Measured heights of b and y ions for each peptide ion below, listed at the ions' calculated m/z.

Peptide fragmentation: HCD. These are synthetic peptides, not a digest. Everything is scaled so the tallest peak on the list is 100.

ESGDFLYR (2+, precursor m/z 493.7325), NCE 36
  175.119 (69) = y_1
  217.082 (4) = b_2
  299.671 (1) = y_4 2+
  338.182 (100) = y_2
  451.266 (78) = y_3
  598.335 (85) = y_4
  713.362 (17) = y_5
  770.383 (36) = y_6
  857.415 (17) = y_7

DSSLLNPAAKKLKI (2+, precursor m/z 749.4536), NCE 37
  132.102 (5) = y_1
  203.066 (22) = b_2
  260.197 (62) = y_2
  290.098 (80) = b_3
  373.281 (10) = y_3
  403.182 (75) = b_4
  434.803 (30) = y_8 2+
  491.824 (12) = y_9 2+
  501.376 (32) = y_4
  516.266 (22) = b_5
  548.366 (5) = y_10 2+
  629.471 (27) = y_5
  630.309 (5) = b_6
  648.424 (2) = y_12 2+
  683.906 (2) = b_13 2+
  700.508 (20) = y_6
  771.545 (12) = y_7
  868.598 (100) = y_8
  982.641 (43) = y_9
  1095.725 (20) = y_10
  1125.626 (8) = b_11
  1208.809 (5) = y_11
  1238.710 (8) = b_12

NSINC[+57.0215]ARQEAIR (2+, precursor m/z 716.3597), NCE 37
  175.119 (100) = y_1
  202.082 (73) = b_2
  288.203 (8) = y_2
  315.166 (23) = b_3
  359.240 (46) = y_3
  429.209 (7) = b_4
  488.283 (12) = y_4
  559.280 (10) = y_9 2+
  615.822 (11) = y_10 2+
  616.341 (25) = y_5
  816.378 (12) = b_7
  1073.479 (28) = b_9
  1144.516 (30) = b_10
  1257.600 (24) = b_11

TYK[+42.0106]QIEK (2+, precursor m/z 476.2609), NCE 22
  147.113 (18) = y_1
  265.118 (30) = b_2
  276.155 (13) = y_2
  282.145 (2) = b_4 2+
  344.205 (6) = y_5 2+
  389.239 (6) = y_3
  425.737 (23) = y_6 2+
  435.224 (9) = b_3
  517.298 (16) = y_4
  563.282 (4) = b_4
  676.366 (7) = b_5
  687.404 (100) = y_5
  805.409 (6) = b_6
  850.467 (8) = y_6

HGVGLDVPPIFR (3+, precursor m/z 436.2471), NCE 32
  175.119 (13) = y_1
  195.088 (20) = b_2
  266.666 (20) = y_4 2+
  294.156 (12) = b_3
  315.192 (49) = y_5 2+
  322.187 (7) = y_2
  351.178 (11) = b_4
  435.271 (9) = y_3
  464.262 (15) = b_5
  532.324 (100) = y_4
  579.289 (83) = b_6
  629.377 (67) = y_5
  678.357 (17) = b_7

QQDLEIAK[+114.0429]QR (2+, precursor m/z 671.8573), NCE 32
  175.119 (17) = y_1
  257.124 (11) = b_2
  303.178 (17) = y_2
  372.151 (5) = b_3
  545.315 (28) = y_3
  616.353 (100) = y_4
  729.437 (91) = y_5
  858.479 (84) = y_6
  971.563 (35) = y_7
  1086.590 (73) = y_8
  1214.649 (4) = y_9

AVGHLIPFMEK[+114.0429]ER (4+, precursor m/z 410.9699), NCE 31
  171.113 (15) = b_2
  175.119 (28) = y_1
  239.642 (2) = b_5 2+
  296.184 (1) = b_6 2+
  304.162 (36) = y_2
  344.711 (18) = b_7 2+
  365.193 (25) = b_4
  403.695 (9) = y_5 2+
  471.915 (4) = y_10 3+
  477.229 (3) = y_6 2+
  478.277 (38) = b_5
  525.755 (37) = y_7 2+
  546.299 (67) = y_3
  591.361 (41) = b_6
  675.342 (100) = y_4
  688.414 (2) = b_7
  806.383 (90) = y_5
  835.482 (9) = b_8
  953.451 (37) = y_6
  1050.504 (4) = y_7

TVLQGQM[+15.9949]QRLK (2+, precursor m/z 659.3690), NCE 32
  147.113 (11) = y_1
  201.123 (100) = b_2
  260.197 (5) = y_2
  314.207 (19) = b_3
  416.298 (6) = y_3
  438.740 (10) = y_7 2+
  442.266 (5) = b_4
  499.287 (2) = b_5
  502.769 (24) = y_8 2+
  529.774 (1) = b_9 2+
  544.357 (10) = y_4
  559.311 (82) = y_9 2+
  586.316 (2) = b_10 2+
  608.845 (9) = y_10 2+
  691.392 (10) = y_5
  819.451 (9) = y_6
  876.472 (80) = y_7
  1004.531 (48) = y_8
  1058.541 (3) = b_9
  1117.615 (39) = y_9
  1171.625 (2) = b_10

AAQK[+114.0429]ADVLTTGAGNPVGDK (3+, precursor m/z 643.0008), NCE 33
  143.081 (13) = b_2
  147.113 (8) = y_1
  258.145 (2) = y_5 2+
  262.140 (5) = y_2
  271.140 (11) = b_3
  315.166 (2) = y_6 2+
  319.161 (28) = y_3
  399.709 (2) = b_7 2+
  418.230 (4) = y_4
  458.230 (6) = y_10 2+
  513.278 (11) = b_4
  515.282 (73) = y_5
  584.315 (11) = b_5
  629.325 (14) = y_6
  686.347 (55) = y_7
  699.342 (19) = b_6
  757.384 (34) = y_8
  798.410 (40) = b_7
  814.405 (100) = y_9
  911.495 (14) = b_8
  915.453 (54) = y_10
  1012.542 (4) = b_9
  1016.501 (39) = y_11
  1129.585 (4) = y_12

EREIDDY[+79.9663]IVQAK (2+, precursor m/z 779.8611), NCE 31
  147.113 (65) = y_1
  218.150 (100) = y_2
  346.208 (61) = y_3
  445.277 (26) = y_4
  528.278 (11) = b_4
  643.305 (53) = b_5
  715.340 (30) = y_11 2+
  758.332 (43) = b_6
  916.418 (15) = y_7
  1001.361 (44) = b_7
  1031.444 (26) = y_8
  1114.445 (65) = b_8
  1213.514 (61) = b_9
  1341.572 (46) = b_10
  1412.609 (10) = b_11

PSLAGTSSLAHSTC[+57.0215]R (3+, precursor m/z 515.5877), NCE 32
  175.119 (20) = y_1
  185.092 (60) = b_2
  298.176 (26) = b_3
  330.648 (19) = y_5 2+
  366.166 (13) = y_6 2+
  369.213 (14) = b_4
  422.708 (7) = y_7 2+
  436.197 (13) = y_3
  466.224 (5) = y_8 2+
  509.740 (23) = y_9 2+
  523.229 (66) = y_4
  560.264 (17) = y_10 2+
  588.775 (72) = y_11 2+
  624.294 (100) = y_12 2+
  660.288 (80) = y_5
  680.836 (50) = y_13 2+
  724.352 (63) = y_14 2+
  731.325 (73) = y_6
  844.409 (24) = y_7
  931.441 (24) = y_8
  1018.473 (30) = y_9
  1119.521 (6) = y_10
  1176.543 (17) = y_11
  1247.580 (6) = y_12

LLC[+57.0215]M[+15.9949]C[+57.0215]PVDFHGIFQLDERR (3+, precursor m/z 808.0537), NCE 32
  175.119 (11) = y_1
  227.175 (12) = b_2
  230.635 (7) = y_3 2+
  331.220 (5) = y_2
  387.206 (12) = b_3
  460.263 (10) = y_3
  482.254 (4) = y_7 2+
  534.241 (4) = b_4
  567.307 (7) = y_9 2+
  635.836 (6) = y_10 2+
  688.374 (1) = y_5
  709.370 (40) = y_11 2+
  766.884 (13) = y_12 2+
  816.432 (5) = y_6
  864.944 (100) = y_14 2+
  944.960 (51) = y_15 2+
  1018.477 (16) = y_16 2+
  1098.493 (15) = y_17 2+
  1155.035 (1) = y_18 2+

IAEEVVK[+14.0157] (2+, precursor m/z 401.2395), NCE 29
  161.128 (11) = y_1
  185.128 (15) = b_2
  260.197 (12) = y_2
  359.265 (10) = y_3
  488.308 (16) = y_4
  617.350 (58) = y_5
  688.388 (100) = y_6